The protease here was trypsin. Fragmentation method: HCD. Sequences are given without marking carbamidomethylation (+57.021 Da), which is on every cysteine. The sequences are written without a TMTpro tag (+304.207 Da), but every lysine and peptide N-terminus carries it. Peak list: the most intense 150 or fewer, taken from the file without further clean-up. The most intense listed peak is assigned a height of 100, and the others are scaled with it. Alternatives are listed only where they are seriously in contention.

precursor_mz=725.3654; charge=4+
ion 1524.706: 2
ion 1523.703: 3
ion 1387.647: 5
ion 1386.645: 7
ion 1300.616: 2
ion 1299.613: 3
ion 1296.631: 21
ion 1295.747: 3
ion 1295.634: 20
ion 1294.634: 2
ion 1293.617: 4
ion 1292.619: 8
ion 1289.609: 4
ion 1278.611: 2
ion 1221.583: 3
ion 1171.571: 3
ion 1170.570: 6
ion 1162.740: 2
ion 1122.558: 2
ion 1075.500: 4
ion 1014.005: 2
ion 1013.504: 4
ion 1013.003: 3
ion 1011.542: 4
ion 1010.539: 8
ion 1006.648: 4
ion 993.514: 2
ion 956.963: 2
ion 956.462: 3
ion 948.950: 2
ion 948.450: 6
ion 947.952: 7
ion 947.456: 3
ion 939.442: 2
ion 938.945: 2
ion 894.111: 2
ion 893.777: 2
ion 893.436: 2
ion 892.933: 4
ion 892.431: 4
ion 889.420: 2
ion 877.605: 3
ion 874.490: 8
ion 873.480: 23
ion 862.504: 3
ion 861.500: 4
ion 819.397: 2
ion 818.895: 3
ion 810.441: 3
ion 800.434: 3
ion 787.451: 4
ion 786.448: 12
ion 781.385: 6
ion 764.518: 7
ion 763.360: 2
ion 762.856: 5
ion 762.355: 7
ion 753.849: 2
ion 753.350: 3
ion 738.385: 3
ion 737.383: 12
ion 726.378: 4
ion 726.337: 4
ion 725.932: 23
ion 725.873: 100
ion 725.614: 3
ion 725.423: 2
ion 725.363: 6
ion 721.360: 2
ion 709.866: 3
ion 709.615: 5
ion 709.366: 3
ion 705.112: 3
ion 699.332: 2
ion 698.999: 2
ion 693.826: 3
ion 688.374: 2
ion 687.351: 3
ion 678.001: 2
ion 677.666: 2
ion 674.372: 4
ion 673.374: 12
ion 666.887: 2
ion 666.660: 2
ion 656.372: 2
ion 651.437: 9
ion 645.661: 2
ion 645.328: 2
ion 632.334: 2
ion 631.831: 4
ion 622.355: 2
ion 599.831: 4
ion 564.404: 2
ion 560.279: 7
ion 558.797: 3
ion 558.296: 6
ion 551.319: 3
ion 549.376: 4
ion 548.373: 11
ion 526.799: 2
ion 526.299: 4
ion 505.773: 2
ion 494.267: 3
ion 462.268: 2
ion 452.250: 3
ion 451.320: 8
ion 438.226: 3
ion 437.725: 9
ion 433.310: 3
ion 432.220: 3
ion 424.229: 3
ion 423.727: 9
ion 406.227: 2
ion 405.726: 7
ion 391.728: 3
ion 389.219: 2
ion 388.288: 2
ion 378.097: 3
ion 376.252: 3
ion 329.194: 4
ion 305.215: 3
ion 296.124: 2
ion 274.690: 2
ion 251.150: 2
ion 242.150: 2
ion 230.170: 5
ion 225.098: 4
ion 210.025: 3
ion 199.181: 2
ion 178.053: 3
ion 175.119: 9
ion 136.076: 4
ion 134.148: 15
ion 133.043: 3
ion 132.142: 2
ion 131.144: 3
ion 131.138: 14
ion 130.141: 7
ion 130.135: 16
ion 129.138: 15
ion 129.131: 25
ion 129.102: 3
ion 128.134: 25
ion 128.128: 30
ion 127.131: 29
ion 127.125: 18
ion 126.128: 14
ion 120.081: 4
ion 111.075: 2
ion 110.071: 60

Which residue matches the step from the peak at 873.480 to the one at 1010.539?
The gap is 137.059, which matches histidine (H), residue mass 137.059.

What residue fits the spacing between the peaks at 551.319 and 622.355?
Peak-to-peak difference 71.036; matches alanine (A), residue mass 71.037.

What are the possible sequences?
1) M(+15.99)VADHLQFLHSECHSIIQQER [99%]

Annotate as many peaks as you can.
175.119 = y1 | 432.220 = y3 | 560.279 = y4 | 786.448 = y6 | 873.480 = y7 | 1010.539 = y8 | 505.773 = y8++ | 1170.570 = y9 | 1299.613 = y10 | 1386.645 = y11 | 693.826 = y11++ | 1523.703 = y12 | 762.355 = y12++ | 818.895 = y13++ | 892.431 = y14++ | 956.462 = y15++ | 1013.003 = y16++ | 721.360 = y17+++ | 452.250 = b1 | 551.319 = b2 | 622.355 = b3 | 737.383 = b4 | 437.725 = b5++ | 494.267 = b6++ | 558.296 = b7++ | 631.831 = b8++ | 688.374 = b9++ | 993.514 = y8-NH3 | 753.350 = y12-H2O++ | 947.456 = y15-H2O++ | 947.952 = y15-NH3++ | 810.441 = b5-CH4SO | 709.366 = precursor-CH4SO++++ | 725.363 = precursor++++ | 225.098 = internal-HS | 242.150 = internal-LQ | 251.150 = internal-HL | 389.219 = internal-LQF | 110.071 = H immonium | 120.081 = F immonium | 133.043 = C(cam) immonium | 305.215 = cleaved tag | 126.128 = tag reporter | 127.125 = tag reporter | 127.131 = tag reporter | 128.128 = tag reporter | 128.134 = tag reporter | 129.131 = tag reporter | 129.138 = tag reporter | 130.135 = tag reporter | 130.141 = tag reporter | 131.138 = tag reporter | 131.144 = tag reporter | 132.142 = tag reporter | 134.148 = tag reporter | 111.075 = H immonium isotope | 438.226 = b5++ isotope | 558.797 = b7++ isotope | 632.334 = b8++ isotope | 709.615 = precursor-CH4SO++++ isotope | 709.866 = precursor-CH4SO++++ 2nd isotope | 725.614 = precursor++++ isotope | 738.385 = b4 isotope | 753.849 = y12-H2O++ isotope | 762.856 = y12++ isotope | 763.360 = y12++ 2nd isotope | 787.451 = y6 isotope | 819.397 = y13++ isotope | 874.490 = y7 isotope | 892.933 = y14++ isotope | 893.436 = y14++ 2nd isotope | 948.450 = y15-NH3++ isotope | 948.950 = y15-NH3++ 2nd isotope | 956.963 = y15++ isotope | 1011.542 = y8 isotope | 1013.504 = y16++ isotope | 1014.005 = y16++ 2nd isotope | 1171.571 = y9 isotope | 1300.616 = y10 isotope | 1387.647 = y11 isotope | 1524.706 = y12 isotope

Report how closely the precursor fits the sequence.
Since the calculated m/z is 725.3632, the error works out to +3.0 ppm.